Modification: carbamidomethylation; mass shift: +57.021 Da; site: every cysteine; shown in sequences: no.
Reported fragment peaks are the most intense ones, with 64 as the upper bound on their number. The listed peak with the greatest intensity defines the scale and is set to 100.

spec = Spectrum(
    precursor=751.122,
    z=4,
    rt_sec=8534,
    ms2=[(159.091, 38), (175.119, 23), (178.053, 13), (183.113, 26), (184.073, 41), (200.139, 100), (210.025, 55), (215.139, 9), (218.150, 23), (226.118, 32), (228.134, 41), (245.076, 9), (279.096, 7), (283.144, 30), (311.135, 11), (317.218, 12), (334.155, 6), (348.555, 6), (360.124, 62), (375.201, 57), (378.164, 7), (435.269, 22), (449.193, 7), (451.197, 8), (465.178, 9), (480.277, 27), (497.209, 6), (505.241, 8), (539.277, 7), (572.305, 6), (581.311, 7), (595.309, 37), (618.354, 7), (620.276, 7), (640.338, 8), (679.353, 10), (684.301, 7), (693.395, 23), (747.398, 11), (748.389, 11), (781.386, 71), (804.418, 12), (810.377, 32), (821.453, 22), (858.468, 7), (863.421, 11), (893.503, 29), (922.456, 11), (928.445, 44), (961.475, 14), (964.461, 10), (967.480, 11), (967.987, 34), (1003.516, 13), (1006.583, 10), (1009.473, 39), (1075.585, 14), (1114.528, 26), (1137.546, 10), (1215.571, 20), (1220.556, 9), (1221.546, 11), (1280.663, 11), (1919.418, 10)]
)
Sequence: NLFYADEPKPQLEQLTDAFWDYVAK
Certainty: 90%
Calculated monoisotopic mass: 3000.4545 Da
Intensity explained: 41%
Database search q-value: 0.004
Peptide ends: one end was not made by the enzyme
Assignments: 159.091 immonium W, 200.139 a2, 218.150 y2, 228.134 b2, 317.218 y3, 375.201 b3, 378.164 DYV internal, 465.178 WDY internal, 480.277 y4, 595.309 y5, 693.395 PKPQLE internal, 781.386 y6, 928.445 y7, 1114.528 y9, 1215.571 y10

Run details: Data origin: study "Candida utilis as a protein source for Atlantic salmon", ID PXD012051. This sample is of Salmo salar origin. Sample details: material: blood plasma. The digest was prepared with trypsin. Source instrument: Q Exactive.